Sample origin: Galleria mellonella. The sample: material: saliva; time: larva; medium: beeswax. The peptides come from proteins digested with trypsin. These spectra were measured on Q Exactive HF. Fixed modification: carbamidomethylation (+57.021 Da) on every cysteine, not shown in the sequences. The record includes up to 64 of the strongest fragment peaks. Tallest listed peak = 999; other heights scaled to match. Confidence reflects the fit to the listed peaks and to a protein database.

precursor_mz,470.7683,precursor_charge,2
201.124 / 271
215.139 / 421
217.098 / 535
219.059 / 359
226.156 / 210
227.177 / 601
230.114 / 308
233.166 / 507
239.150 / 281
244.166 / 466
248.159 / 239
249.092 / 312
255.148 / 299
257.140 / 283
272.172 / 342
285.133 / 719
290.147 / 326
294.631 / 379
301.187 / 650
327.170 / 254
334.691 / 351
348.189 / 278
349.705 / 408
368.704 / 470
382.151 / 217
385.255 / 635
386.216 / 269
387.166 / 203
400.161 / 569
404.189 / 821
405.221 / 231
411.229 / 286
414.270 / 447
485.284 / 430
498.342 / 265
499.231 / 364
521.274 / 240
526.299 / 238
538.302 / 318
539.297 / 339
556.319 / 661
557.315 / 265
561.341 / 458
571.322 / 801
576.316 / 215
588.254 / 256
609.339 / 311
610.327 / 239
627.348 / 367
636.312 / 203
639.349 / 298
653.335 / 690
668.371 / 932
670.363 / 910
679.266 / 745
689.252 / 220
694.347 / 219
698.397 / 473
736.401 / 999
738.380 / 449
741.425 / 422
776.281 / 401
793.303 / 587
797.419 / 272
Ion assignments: [(215.139, "a2"), (226.156, "y2-H2O"), (244.166, "y2"), (301.187, "y3"), (349.705, "y6++"), (405.221, "y7-H2O++"), (414.270, "y4"), (561.341, "y5"), (698.397, "y6")]
Candidate sequences:
1) IEHFLGPK - 0.80